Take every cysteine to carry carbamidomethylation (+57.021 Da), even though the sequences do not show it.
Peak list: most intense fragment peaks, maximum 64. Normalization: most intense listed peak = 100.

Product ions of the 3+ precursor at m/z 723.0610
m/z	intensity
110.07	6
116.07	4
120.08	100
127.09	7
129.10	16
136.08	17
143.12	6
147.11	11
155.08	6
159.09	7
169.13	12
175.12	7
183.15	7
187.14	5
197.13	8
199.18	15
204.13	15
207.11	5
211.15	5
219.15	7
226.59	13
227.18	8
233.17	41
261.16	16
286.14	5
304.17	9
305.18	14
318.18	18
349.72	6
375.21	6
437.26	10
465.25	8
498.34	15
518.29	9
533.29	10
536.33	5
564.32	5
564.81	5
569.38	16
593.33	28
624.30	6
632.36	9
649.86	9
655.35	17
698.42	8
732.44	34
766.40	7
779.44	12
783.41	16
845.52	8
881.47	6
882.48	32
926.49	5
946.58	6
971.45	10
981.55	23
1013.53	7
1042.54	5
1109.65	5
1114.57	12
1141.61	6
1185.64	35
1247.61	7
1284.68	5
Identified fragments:
y1 147.11
y5 533.29
y6 632.36
y7 779.44
y8 926.49
y9 1013.53
y10 1114.57
y12 1284.68
b2 227.18
y1-H2O 129.10
y2-NH3^2+ 116.07
b8-H2O 766.40
a2 199.18
int(IDG) 286.14
int(FVG) 304.17
immonium F 120.08
Rank 1: IIDGITNGVGITSFFVGEVTK [90%]
Calculated monoisotopic mass: 2166.1572 Da; Cleavages seen: 9 of 20; Protein match: NAD(P)H-quinone oxidoreductase subunit 5, chloroplastic (ndhF, P56752); Location: 693-713; Order not shown by the fragments: D3-V9, G10-I11, G17-T20

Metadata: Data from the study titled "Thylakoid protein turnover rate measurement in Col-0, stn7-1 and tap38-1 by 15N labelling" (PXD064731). The sample was taken from Arabidopsis thaliana. Experimental condition: strain: Col-0; genotype: wild type; treatment: 15N metabolic labelling. Cleavage enzyme: trypsin. Instrument: Orbitrap Exploris 240; fragmentation: HCD.